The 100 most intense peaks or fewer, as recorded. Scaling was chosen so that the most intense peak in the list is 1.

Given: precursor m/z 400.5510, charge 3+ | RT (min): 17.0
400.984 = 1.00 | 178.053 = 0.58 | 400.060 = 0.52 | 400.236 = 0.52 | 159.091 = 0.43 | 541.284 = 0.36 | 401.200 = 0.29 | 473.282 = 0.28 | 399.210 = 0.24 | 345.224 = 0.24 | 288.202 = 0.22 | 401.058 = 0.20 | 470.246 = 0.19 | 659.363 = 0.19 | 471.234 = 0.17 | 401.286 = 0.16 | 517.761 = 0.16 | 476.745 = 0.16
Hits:
1. RNQAAWQGLR (99%)
PTMs: none
Molecular formula: C51H82N20O14
Theoretical neutral mass: 1198.6319 Da
Mass error: -0.6 ppm
Share of listed intensity explained: 32%
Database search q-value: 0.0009
Neutral mass: 1198.631 Da
Order taken from the database: R1-A4, L9-R10
Assigned peaks: 159.091 [W immonium], 541.284 [b5], 473.282 [y4], 345.224 [y3], 288.202 [y2], 470.246 [b4], 659.363 [y5]

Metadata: Experimental condition: material: biological traces on historical clothing; extract: SDS-PAGE single band, trypsin digest. Enzymatic digestion was performed using trypsin. Tandem mass spectra were obtained on Orbitrap Astral.